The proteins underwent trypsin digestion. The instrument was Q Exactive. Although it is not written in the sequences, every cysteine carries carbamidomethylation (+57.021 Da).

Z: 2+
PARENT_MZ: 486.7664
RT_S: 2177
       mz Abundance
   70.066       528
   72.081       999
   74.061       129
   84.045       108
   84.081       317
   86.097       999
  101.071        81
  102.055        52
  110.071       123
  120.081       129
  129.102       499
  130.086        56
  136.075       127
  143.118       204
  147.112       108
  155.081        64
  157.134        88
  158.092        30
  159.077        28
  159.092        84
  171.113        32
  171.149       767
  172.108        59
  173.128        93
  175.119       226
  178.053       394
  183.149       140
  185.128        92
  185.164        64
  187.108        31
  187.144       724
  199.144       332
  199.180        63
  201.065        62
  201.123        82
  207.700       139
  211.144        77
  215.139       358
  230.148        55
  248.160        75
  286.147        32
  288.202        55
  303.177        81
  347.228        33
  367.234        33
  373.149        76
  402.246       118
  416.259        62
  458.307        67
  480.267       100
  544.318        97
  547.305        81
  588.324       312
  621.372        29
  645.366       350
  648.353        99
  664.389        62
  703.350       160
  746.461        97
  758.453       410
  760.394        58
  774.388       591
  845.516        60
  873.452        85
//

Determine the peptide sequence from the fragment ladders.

For precursor m/z 486.7664 and charge 2+: neutral mass 971.518 Da.

Here is the y series, read from the C-terminus and starting from water plus a proton (19.018):
y1 175.119: +156.101 = R
y? 303.177: +128.058 = a gap, perhaps Q, or A + G
y? 402.246: +99.069 = V
y? 588.324: +186.078 = W
y? 703.350: +115.026 = D
y? 774.388: +71.038 = A
y? 873.452: +99.064 = V
From the end of the y ladder to the whole peptide (MH+): 99.07 = V

Partial sequence: VVADWV<gap 128.058>R.

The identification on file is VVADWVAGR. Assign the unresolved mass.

AG weighs 128.059, for the gap of 128.058.
The peptide's calculated mass is 971.519 Da.

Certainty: confident, 99%
Peak annotations: {"immonium V": 72.081, "y1-NH3": 158.092, "immonium W": 159.092, "a2": 171.149, "y1": 175.119, "b2": 199.144, "y3-NH3": 286.147, "y3": 303.177, "internal ADW": 373.149, "y4": 402.246, "y5": 588.324, "y6": 703.350, "y7": 774.388, "y8": 873.452}